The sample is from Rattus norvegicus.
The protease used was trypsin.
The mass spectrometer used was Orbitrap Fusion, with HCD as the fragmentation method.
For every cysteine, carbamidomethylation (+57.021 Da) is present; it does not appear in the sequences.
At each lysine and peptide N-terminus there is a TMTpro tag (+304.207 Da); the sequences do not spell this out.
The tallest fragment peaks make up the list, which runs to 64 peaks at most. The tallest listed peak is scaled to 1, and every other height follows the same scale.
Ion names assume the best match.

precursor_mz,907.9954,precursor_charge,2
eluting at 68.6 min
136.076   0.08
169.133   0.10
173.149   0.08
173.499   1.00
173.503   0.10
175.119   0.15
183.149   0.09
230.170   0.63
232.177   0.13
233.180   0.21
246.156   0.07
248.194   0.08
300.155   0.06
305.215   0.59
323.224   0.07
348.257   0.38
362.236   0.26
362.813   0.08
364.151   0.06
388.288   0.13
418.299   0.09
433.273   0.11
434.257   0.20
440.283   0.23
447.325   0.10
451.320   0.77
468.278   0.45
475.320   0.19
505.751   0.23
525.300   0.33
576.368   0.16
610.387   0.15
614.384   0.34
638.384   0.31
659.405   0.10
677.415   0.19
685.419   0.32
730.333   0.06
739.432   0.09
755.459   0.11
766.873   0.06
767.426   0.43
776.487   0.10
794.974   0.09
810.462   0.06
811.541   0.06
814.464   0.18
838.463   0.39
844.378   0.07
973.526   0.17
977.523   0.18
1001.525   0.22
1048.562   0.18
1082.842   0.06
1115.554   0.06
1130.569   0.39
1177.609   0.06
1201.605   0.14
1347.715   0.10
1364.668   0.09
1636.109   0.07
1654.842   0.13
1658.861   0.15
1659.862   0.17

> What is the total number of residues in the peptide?
The peptide has 10 residues.

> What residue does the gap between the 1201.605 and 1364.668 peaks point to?
Peak-to-peak difference 163.063; matches tyrosine (Y), residue mass 163.063.

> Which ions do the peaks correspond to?
y1 +K (451.32); y2 +Y (614.38); y3 +A (685.42); y4 +E (814.46); y5 +Y (977.52); y6 +A (1048.56); y7 +E (1177.61); y9 +GI (1347.72); b1 +Y (468.28); b2 +G (525.30); b3 +I (638.38); b4 +E (767.43); b5 +A (838.46); b6 +Y (1001.53); b7 +E (1130.57); b8 +A (1201.61); b9 +Y (1364.67); a1 (440.28); a3 (610.39); a4 (739.43); a5 (810.46); a6 (973.53); int GIE (300.16); int EAY (364.15); imm(Y) (136.08); intact tag (305.22)

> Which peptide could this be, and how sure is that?
YGIEAYEAYK
Confidence in the match: very strong, 99%

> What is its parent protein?
Ribosyldihydronicotinamide dehydrogenase [quinone] (Nqo2, Q6AY80), residues 68 to 77.